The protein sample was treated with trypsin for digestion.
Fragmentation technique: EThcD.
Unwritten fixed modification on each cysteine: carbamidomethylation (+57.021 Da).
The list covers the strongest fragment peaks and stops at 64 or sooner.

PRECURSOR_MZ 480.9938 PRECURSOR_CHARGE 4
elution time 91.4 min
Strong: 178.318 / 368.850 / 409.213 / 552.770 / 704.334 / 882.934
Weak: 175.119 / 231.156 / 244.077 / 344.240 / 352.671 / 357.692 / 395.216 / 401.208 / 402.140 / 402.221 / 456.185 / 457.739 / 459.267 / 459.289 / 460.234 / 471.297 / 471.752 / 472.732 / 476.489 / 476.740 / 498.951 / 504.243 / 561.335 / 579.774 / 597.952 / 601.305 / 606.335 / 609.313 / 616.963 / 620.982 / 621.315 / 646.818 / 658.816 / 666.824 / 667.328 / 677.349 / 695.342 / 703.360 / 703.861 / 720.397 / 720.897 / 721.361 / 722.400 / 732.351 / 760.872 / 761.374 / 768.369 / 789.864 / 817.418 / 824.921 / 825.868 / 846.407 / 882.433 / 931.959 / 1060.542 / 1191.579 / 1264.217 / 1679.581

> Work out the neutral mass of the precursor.
In daltons, 1919.946, from (m/z − 1.00728) × 4.

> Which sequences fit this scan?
{"GRLDFDLPEMTLDKDR": "99%"}

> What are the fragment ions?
[(175.119, "y1"), (231.156, "c2"), (344.240, "c3"), (352.671, "b6^2"), (368.850, "y9^3"), (401.208, "z10^3"), (402.221, "z3"), (409.213, "b7^2"), (457.739, "b8^2"), (459.267, "c4"), (476.489, "prec-18^4"), (476.740, "prec-17^4"), (504.243, "y8^2"), (552.770, "y9^2"), (601.305, "z10^2"), (606.335, "c5"), (609.313, "y10^2"), (646.818, "c11^2"), (658.816, "z11^2"), (666.824, "y11^2"), (667.328, "y11^2 iso1"), (703.360, "c12^2"), (703.861, "c12^2 iso1"), (704.334, "b6"), (721.361, "c6"), (732.351, "z12^2"), (760.872, "c13^2"), (761.374, "c13^2 iso1"), (789.864, "z13^2"), (817.418, "b7"), (824.921, "c14^2"), (846.407, "z14^2"), (882.433, "c15^2"), (882.934, "c15^2 iso1"), (1060.542, "c9"), (1191.579, "c10")]